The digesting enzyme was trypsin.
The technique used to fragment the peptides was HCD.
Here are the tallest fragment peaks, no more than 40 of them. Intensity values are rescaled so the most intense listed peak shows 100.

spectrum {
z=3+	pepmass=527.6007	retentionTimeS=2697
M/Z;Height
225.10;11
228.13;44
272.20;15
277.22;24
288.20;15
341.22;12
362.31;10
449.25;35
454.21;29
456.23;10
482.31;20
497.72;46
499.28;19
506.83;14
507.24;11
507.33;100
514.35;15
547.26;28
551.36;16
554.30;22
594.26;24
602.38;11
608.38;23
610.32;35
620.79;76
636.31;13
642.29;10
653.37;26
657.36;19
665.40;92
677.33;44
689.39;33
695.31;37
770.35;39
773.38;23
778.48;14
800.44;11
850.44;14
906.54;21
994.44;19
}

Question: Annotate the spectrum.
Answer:
456.23	y(4)
642.29	y(6)
770.35	y(8)
454.21	y(9)(2+)
994.44	y(10)
497.72	y(10)(2+)
547.26	y(11)(2+)
620.79	y(12)(2+)
677.33	y(13)(2+)
228.13	b(2)
341.22	b(3)

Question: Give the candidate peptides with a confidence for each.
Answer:
1. (carb)-ALIFVSHGAGEHSGR [confident, 99%]